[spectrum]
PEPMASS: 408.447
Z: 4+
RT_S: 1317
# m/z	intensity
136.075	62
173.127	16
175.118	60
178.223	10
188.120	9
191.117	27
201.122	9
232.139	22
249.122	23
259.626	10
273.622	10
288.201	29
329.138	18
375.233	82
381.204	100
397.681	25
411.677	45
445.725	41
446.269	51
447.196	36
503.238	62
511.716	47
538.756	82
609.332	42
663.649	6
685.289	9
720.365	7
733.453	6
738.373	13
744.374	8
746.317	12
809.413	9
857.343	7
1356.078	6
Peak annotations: 136.08 -> immonium Y | 173.13 -> int. SL-CO | 175.12 -> y1 | 188.12 -> y3^2+ | 201.12 -> int. SL | 249.12 -> a2 | 288.20 -> y2 | 375.23 -> y3 | 411.68 -> b7^2+ | 446.27 -> y4 | 447.20 -> b8^2+ | 511.72 -> b9^2+ | 609.33 -> y5 | 685.29 -> b6 | 720.37 -> y6-H2O | 738.37 -> y6 | 809.41 -> y7
Best candidate: FEGHDVHAEYASLR
Confidence: 99%
Close rivals: none
Modified residues: none | Share of listed intensity explained: 55% | Bonds covered: 8 of 13 | Order not fixed by the main ion series: F1-V6

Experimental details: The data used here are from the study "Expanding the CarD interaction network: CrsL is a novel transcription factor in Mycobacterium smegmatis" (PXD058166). Source species: Mycolicibacterium smegmatis. Conditions of this sample: material: cells; genotype: ApeB-FLAG; treatment: anhydrotetracycline induction; dose: 10 ng/mL anhydrotetracycline; time: stationary phase (24 h); medium: Middlebrook 7H9 with 0.2% glycerol and 0.05% Tween 80; extract: anti-FLAG immunoprecipitation eluate. Protease: trypsin. These are HCD spectra acquired on Orbitrap Fusion Lumos.